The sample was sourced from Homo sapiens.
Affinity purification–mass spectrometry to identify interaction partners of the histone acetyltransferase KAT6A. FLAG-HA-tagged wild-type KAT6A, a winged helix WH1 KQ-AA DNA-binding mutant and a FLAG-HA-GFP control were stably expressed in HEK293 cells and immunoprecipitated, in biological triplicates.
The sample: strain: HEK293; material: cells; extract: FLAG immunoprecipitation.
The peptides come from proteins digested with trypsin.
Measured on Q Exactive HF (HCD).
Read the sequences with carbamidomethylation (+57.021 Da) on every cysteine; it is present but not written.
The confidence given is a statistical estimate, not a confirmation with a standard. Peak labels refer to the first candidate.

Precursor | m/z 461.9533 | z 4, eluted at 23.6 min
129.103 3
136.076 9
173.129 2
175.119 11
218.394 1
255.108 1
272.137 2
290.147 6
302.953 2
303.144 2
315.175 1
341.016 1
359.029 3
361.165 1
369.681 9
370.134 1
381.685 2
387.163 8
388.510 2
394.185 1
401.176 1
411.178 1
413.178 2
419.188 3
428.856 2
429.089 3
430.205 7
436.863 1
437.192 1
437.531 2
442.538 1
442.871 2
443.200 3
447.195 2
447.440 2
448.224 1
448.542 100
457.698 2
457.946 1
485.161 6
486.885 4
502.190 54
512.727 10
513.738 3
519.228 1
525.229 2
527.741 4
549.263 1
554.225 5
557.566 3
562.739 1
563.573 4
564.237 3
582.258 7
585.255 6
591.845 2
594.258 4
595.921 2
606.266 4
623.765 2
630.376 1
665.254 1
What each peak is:
175.119  y1
290.147  y2
419.188  y3
582.258  y4
369.681  y5^2+
512.727  y9^2+
394.185  y10^3+
448.542  y11^3+
486.885  y12^3+
525.229  y13^3+
563.573  y14^3+
272.137  b2
387.163  b3
502.190  b4
665.254  b5
411.178  b6^2+
554.225  b10^2+
519.228  b13^3+
557.566  b14^3+
401.176  y3-H2O
564.237  y4-H2O
361.165  y5-NH3^2+
447.195  y7-NH3^2+
255.108  b2-NH3
370.134  b3-NH3
485.161  b4-NH3
623.765  b11-NH3^2+
457.698  p-NH3^4+
136.076  immonium Y
457.946  p-NH3^4+ isotope
Candidate: RDDDYRGGGDRYEDR - secure, 99%
Mods: none | Intensity explained: 78% | Protein's organism: Homo sapiens | Order not shown by the fragments: G7-D10